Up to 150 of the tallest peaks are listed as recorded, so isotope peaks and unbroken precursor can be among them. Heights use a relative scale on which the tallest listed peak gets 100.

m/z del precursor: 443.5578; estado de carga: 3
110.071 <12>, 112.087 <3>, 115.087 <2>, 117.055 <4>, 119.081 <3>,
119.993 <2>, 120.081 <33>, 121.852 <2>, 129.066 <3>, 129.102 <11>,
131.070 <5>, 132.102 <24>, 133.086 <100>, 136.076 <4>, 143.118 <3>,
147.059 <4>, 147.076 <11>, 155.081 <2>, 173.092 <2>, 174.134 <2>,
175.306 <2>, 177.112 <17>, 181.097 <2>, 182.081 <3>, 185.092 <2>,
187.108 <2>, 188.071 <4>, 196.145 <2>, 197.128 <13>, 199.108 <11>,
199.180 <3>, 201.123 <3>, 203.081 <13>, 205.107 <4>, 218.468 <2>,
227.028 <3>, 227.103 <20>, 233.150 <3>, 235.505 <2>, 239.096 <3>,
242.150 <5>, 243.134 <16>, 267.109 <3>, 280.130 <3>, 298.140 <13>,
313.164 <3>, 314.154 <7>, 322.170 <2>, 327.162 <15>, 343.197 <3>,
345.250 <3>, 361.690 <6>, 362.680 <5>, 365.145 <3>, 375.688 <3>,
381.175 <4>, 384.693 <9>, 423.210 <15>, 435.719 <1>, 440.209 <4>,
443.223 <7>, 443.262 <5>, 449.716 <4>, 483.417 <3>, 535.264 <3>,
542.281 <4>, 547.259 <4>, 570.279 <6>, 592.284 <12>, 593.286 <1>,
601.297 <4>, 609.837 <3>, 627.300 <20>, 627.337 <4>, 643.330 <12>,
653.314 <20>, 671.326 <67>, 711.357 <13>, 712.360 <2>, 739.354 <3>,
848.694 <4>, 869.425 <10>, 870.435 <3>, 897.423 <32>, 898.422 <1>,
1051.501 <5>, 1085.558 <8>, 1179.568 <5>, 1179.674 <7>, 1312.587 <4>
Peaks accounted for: y1 = 132.102 | b3 = 423.210 | b4 = 570.279 | b5 = 671.326 | b6^2 = 384.693 | b7 = 897.423 | y2-H2O = 242.150 | y2-NH3 = 243.134 | y3-H2O = 343.197 | b5-H2O = 653.314 | b5-H2O^2 = 327.162 | b6-H2O^2 = 375.688 | b7-H2O^2 = 440.209 | b9-H2O = 1051.501 | a4 = 542.281 | a5 = 643.330 | a7 = 869.425 | int(PEA-H2O) = 280.130 | int(PEA) = 298.140 | imm. H = 110.071 | imm. R-NH3 = 112.087 | imm. F = 120.081 | a7 isotope = 870.435 | b7 isotope = 898.422
Candidates, best first:
1) REHFTPEATQL - firm
Mass error: -0.4 ppm | Explained intensity: 42% | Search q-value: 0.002 | Precursor neutral mass: 1327.652 Da

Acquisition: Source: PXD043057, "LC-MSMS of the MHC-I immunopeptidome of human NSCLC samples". Species: Homo sapiens. Sample conditions: material: lung tumor tissue; clinical group: non-small cell lung carcinoma; extract: MHC class I immunoprecipitation (W6/32), eluted peptides. The analysis was done without digesting the sample with a protease. The instrument was orbitrap.